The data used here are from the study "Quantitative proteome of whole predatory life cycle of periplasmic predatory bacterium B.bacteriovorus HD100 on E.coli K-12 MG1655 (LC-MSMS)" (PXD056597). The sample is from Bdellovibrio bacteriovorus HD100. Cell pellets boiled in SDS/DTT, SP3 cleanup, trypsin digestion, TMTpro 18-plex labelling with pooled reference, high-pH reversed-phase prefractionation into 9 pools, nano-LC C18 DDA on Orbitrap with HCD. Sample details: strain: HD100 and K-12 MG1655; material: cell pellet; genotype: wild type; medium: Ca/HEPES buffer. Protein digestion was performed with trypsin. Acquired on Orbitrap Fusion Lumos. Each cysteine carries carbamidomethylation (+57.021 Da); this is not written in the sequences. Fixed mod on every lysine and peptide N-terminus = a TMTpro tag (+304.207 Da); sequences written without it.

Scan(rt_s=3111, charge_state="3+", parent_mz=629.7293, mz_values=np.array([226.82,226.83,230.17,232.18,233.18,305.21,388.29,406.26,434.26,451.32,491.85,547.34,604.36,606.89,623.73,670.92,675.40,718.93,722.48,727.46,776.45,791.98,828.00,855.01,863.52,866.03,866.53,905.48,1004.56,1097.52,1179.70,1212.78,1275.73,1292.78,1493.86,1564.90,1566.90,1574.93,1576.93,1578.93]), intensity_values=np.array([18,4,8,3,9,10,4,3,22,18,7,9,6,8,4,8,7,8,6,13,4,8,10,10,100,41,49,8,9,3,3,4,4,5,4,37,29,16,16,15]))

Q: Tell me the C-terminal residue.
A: K = lysine.

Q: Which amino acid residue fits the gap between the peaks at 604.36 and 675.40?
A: Observed difference: 71.04. Matching residue: alanine (A). Residue mass: 71.04.

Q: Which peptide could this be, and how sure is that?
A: ELGATEVKK
Confidence in the match: firm

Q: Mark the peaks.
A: tag ion = 305.21, a1 = 406.26, b1 = 434.26, y1 = 451.32, y3^2 = 491.85, b2 = 547.34, b3 = 604.36, y5^2 = 606.89, prec-H2O^3 = 623.73, y7^2 = 670.92, b4 = 675.40, b8^2 = 718.93, y8^2 = 727.46, b5 = 776.45, b6 = 905.48, b7 = 1004.56, y5 = 1212.78

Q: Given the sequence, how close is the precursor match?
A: From the calculated m/z, 629.7292, an error of +0.1 ppm follows.